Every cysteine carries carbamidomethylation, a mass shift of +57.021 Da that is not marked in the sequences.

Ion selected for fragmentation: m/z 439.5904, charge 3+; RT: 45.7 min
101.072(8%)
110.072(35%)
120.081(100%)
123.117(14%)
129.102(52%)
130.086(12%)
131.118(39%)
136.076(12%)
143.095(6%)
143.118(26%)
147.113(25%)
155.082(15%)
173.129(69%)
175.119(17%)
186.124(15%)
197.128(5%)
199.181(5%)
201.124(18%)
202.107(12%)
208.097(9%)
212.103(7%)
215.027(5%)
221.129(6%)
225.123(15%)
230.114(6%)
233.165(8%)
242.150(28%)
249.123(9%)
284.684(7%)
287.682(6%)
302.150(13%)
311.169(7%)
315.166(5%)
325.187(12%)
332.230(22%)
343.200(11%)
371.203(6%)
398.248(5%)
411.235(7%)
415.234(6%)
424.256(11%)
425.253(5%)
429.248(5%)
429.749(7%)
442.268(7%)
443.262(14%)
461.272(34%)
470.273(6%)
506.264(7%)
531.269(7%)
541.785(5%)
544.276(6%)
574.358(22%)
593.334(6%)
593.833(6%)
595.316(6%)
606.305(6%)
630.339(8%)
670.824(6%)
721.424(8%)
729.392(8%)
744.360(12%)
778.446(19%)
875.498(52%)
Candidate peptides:
* LQTVPGFIEGKK: 0.99
PTMs: none
Formula: C61H101N15O17
Calculated mass: 1315.7500 Da
Mass error: -0.5 ppm
Matched intensity: 67%
Backbone bonds with an ion: 9 of 11
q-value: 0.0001
Protein: Extrinsic protein in photosystem II (Esi_0099_0089, D8LUC2)
Precursor neutral mass: 1315.749 Da
Order not fixed by the main ion series: L1-Q2, G10-K11
Annotation: 120.08 imm(F); 173.13 internal-TV-CO; 129.10 y1-H2O; 875.50 y8; 461.27 y4; 242.15 b2; 147.11 y1; 332.23 y3; 574.36 y5; 778.45 y7; 201.12 internal-TV; 186.12 internal-GK; 225.12 b2-NH3; 155.08 internal-PG; 443.26 y4-H2O; 302.15 internal-PGF; 130.09 y1-NH3; 325.19 b3-H2O; 343.20 b3; 424.26 b4-H2O; 721.42 y6; 101.07 imm(Q); 212.10 internal-QT-H2O; 442.27 b4; 593.83 y11-NH3 2+; 593.33 y11-H2O 2+; 230.11 internal-QT; 287.68 y5 2+; 544.28 internal-PGFIE; 415.23 internal-PGFI; 315.17 internal-EGK; 197.13 internal-VP; 429.25 y8-H2O 2+

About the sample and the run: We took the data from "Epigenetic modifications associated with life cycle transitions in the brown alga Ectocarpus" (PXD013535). The material is from Ectocarpus siliculosus. Sample conditions: strain: Ec32; material: histones from isolated nuclei; extract: acid-extracted histones, SDS-PAGE gel band, protease digest. The proteins underwent trypsin digestion. The spectra come from Q Exactive HF-X, and fragmentation was by HCD.